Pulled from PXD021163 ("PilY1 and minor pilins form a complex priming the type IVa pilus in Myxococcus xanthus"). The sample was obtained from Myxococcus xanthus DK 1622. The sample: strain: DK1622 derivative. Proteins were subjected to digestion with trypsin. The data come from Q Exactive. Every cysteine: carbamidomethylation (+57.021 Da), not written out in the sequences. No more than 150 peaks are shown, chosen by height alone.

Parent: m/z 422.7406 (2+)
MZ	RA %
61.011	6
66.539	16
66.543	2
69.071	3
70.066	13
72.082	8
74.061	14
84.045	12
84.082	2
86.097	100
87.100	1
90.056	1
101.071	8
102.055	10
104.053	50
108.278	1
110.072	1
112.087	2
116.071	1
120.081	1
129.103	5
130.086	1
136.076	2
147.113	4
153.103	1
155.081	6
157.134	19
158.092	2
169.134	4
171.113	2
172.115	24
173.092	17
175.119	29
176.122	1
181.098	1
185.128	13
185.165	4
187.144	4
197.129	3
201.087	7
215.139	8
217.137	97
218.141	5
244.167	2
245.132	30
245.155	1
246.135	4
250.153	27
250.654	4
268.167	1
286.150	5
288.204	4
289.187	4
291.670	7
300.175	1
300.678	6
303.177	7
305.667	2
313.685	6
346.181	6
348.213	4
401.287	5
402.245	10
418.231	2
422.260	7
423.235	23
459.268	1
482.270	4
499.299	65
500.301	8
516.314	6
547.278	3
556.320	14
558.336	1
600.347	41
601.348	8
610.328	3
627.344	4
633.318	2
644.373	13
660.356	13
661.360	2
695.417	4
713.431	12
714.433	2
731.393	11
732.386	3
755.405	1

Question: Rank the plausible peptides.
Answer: MLTPVQR
Match confidence: confident

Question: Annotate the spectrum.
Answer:
70.066 → immonium P
72.082 → immonium V
74.061 → immonium T
84.045 → immonium Q-NH3
86.097 → immonium L/I
87.100 → immonium L/I iso1
101.071 → immonium Q
104.053 → immonium M
112.087 → immonium R-NH3
158.092 → y1-NH3
169.134 → internal-PV-CO
175.119 → y1
176.122 → y1 iso1
187.144 → internal-LT-CO
197.129 → internal-PV
215.139 → internal-LT
217.137 → a2
218.141 → a2 iso1
245.132 → b2
246.135 → b2 iso1
250.153 → y4(2+)
250.654 → y4(2+) iso1
286.150 → y2-NH3
291.670 → y5-H2O(2+)
300.678 → y5(2+)
303.177 → y2
346.181 → b3
348.213 → y6-H2O(2+)
402.245 → y3
482.270 → y4-NH3
499.299 → y4
500.301 → y4 iso1
600.347 → y5
601.348 → y5 iso1
695.417 → y6-H2O
713.431 → y6
714.433 → y6 iso1
Likely interfering peptide: IALEEAAK (2+), giving y1 147.113, b2 185.128, y3 289.187, y4 418.231, y6 660.356, y7 731.393